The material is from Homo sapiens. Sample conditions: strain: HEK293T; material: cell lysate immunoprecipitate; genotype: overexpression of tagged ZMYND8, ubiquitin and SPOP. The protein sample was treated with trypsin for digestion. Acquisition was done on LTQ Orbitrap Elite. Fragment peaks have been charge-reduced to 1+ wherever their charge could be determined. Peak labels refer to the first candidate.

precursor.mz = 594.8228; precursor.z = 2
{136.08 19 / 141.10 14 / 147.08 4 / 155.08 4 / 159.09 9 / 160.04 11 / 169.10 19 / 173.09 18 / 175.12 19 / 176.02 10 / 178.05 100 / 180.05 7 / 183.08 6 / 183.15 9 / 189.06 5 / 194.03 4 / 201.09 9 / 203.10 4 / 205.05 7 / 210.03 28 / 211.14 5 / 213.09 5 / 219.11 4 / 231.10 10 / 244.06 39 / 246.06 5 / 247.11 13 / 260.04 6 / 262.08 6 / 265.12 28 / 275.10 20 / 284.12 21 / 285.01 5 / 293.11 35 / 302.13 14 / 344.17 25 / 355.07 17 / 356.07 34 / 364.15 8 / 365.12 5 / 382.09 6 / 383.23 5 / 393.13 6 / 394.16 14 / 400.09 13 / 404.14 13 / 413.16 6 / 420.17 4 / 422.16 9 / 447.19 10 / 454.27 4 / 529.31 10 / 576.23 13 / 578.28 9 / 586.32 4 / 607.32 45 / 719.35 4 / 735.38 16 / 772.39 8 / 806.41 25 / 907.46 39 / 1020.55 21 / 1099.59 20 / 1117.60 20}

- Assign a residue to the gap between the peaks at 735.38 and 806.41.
  It works out to 71.03, which fits alanine (A) (residue mass 71.04).

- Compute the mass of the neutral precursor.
  Applying (m/z − 1.00728) × 2 yields 1187.631 Da.

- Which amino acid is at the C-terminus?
  Arginine (R).

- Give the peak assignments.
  [(607.32, "y5"), (907.46, "y8"), (806.41, "y7"), (1020.55, "y9"), (1117.60, "y10"), (1099.59, "y10-H2O"), (169.10, "b2"), (136.08, "imm. Y"), (175.12, "y1"), (735.38, "y6"), (141.10, "a2"), (383.23, "b4"), (586.32, "precursor-NH3^2"), (454.27, "b5")]

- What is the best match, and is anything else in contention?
  APLTAQPATYR 99%

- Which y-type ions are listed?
  y1, y5, y6, y7, y8, y9 and y10.

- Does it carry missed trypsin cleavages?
  None.

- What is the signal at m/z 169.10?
  m/z 169.10 is b2: the first 2 residues (AP), charge 1+.

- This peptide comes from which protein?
  RNA-binding protein 14 (RBM14, Q96PK6), residues 228 to 238.